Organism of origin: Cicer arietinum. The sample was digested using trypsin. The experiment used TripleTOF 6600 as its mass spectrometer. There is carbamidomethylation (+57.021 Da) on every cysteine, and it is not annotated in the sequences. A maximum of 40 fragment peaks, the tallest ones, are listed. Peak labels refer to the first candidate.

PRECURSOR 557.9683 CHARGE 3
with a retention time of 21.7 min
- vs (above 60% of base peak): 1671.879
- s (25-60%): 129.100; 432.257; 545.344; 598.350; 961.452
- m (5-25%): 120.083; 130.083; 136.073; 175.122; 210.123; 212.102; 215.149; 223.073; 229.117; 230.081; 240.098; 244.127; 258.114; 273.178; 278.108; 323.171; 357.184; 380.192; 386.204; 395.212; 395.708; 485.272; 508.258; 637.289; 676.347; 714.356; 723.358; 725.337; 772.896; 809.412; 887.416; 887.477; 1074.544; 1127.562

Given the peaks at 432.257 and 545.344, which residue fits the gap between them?
With a residue mass of 113.084, leucine or isoleucine (L/I) matches the gap of 113.087.

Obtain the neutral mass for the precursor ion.
It is 1670.883 Da, since (m/z − 1.00728) × 3 gives that value.

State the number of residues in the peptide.
It contains 14 residues.

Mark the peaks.
mz,ion
175.122,y1
229.117,int VE
273.178,y4^2
386.204,y6-H2O^2
395.212,y6^2
432.257,y3
485.272,b4
545.344,y4
598.350,b5
676.347,b12-NH3^2
714.356,y12-NH3^2
887.416,y7-NH3
961.452,y8
1074.544,y9
1127.562,b10

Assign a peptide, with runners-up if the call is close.
KVEQLLGDEDIKER
How sure: 0.99
Other contenders: none